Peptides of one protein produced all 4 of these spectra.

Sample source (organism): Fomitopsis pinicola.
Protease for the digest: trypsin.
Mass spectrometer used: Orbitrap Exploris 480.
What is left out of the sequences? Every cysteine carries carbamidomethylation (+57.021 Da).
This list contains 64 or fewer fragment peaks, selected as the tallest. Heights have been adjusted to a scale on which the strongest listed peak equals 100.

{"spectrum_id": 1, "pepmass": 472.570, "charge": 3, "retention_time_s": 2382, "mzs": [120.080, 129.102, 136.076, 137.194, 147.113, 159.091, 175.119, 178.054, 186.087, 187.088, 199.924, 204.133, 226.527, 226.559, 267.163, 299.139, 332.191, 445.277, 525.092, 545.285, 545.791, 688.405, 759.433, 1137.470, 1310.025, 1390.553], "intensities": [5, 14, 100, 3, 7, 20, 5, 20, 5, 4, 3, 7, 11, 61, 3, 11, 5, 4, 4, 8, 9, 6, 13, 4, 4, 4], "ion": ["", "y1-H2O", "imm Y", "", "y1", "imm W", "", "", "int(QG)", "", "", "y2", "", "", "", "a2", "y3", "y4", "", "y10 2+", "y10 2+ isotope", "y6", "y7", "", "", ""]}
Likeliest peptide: YYSGWADKIQGK - confident

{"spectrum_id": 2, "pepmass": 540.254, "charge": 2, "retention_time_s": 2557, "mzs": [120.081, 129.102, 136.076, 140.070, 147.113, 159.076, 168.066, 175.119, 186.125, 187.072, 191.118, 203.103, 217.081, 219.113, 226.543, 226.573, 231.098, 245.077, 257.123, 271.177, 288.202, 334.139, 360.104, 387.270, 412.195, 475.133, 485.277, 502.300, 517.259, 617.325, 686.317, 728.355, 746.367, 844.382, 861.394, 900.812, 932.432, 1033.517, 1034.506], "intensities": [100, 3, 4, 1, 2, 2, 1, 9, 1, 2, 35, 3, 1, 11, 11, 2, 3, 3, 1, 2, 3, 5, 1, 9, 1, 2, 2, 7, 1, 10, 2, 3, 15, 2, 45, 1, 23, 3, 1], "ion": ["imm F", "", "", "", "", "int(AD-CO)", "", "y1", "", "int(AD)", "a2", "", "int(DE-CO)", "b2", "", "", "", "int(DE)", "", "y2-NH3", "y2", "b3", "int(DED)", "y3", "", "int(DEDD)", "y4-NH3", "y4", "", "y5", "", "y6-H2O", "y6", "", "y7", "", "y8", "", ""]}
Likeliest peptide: FADEDDVLR - confident

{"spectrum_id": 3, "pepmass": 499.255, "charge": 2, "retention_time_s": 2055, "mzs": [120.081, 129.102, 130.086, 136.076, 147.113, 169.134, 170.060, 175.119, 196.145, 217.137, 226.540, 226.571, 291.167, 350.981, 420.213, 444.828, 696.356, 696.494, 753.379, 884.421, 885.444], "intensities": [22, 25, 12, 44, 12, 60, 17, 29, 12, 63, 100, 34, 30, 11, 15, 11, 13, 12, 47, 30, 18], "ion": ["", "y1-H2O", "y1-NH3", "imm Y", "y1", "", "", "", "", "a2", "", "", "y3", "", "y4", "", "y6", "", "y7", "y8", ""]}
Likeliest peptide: IMGYIESGK - confident

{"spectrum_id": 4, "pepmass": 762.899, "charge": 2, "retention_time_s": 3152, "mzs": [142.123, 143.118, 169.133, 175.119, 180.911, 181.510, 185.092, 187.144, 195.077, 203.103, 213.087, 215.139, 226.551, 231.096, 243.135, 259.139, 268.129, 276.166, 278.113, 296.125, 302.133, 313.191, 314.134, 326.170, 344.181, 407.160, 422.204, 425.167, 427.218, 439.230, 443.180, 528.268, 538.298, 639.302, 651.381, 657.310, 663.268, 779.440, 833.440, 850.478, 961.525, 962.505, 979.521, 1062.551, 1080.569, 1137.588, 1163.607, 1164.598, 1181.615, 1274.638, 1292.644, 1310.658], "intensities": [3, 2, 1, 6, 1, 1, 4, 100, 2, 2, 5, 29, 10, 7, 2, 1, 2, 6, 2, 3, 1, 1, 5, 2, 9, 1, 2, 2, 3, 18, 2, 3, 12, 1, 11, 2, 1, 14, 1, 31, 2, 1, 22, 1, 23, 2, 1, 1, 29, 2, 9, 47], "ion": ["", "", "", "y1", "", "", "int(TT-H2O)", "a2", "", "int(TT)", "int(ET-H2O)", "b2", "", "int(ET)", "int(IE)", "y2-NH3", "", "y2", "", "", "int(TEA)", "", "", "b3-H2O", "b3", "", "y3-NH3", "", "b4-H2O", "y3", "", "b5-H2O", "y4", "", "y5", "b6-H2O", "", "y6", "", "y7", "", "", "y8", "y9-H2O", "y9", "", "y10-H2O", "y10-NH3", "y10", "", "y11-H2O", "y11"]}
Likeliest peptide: TIETTEAQLVYTR - confident

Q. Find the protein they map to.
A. Aldehyde dehydrogenase domain-containing protein (FOMPIDRAFT_1131909, S8DX43, Fomitopsis schrenkii).

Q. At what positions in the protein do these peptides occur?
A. YYSGWADKIQGK (130-141), TIETTEAQLVYTR (142-154), IMGYIESGK (352-360), FADEDDVLR (409-417).

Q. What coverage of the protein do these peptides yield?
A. Sequence coverage is 9% (43 of 498 residues).